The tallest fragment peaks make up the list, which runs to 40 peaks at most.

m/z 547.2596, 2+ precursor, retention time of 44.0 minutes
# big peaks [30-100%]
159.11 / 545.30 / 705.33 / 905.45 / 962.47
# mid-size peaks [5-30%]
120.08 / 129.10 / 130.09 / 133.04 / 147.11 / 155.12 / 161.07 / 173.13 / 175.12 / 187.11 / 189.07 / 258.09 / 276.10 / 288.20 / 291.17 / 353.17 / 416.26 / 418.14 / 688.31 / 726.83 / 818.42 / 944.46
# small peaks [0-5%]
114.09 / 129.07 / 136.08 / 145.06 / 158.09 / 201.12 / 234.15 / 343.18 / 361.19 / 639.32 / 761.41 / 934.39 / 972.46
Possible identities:
* MGSLC[+57.0215]EQIR [firm, 99%]
Modified residues: carbamidomethylation on C5 | Calculated monoisotopic mass: 1092.5056 Da | Neutral mass: 1092.505 Da
Fragment annotation:
| m/z | ion |
|---|---|
| 133.04 | immonium C(cam) |
| 145.06 | int(GS) |
| 158.09 | y1-NH3 |
| 161.07 | a2 |
| 173.13 | int(SL-CO) |
| 175.12 | y1 |
| 189.07 | b2 |
| 201.12 | int(SL) |
| 258.09 | b3-H2O |
| 276.10 | b3 |
| 288.20 | y2 |
| 353.17 | y5++ |
| 416.26 | y3 |
| 418.14 | int(C[+57.0215]EQ) |
| 545.30 | y4 |
| 688.31 | y5-NH3 |
| 705.33 | y5 |
| 818.42 | y6 |
| 905.45 | y7 |
| 944.46 | y8-H2O |
| 962.47 | y8 |

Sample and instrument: Species sampled: Solanum lycopersicum. Cleaved with trypsin. The measurements were made on Q Exactive.